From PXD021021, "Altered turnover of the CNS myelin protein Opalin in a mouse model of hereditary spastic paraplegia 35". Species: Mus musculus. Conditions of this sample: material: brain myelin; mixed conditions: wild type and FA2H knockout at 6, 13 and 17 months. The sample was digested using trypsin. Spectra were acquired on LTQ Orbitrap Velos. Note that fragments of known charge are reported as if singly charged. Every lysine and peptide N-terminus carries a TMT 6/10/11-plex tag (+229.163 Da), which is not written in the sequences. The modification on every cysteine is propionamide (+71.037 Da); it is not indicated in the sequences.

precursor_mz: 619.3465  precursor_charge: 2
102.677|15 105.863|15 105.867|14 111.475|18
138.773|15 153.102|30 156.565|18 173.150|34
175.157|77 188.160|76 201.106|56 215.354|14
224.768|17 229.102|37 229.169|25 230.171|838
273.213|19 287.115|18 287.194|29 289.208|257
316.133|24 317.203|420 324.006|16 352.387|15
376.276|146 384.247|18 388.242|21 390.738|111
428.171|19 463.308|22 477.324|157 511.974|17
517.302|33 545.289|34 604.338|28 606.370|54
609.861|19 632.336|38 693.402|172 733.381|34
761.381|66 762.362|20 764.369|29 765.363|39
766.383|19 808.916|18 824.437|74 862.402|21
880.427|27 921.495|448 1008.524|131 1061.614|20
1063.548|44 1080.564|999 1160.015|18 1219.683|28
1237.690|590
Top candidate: SPMSETK
Match confidence: 0.99
Could also be: n/a
Calculated mass: 1236.6790 Da
Error: -0.4 ppm
Intensity explained: 61%
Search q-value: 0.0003
Observed mass: 1236.678 Da
Annotation:
- 230.171: intact tag
- 1237.690: precursor+
- 921.495: y6+
- 317.203: b1+
- 289.208: a1+
- 693.402: y4+
- 477.324: y2+
- 376.276: y1+
- 824.437: y5+
- 761.381: b5+
- 606.370: y3+
- 632.336: b4+
- 733.381: a5+
- 545.289: b3+
- 517.302: a3+
- 604.338: a4+
- 316.133: PMS internal
- 862.402: b6+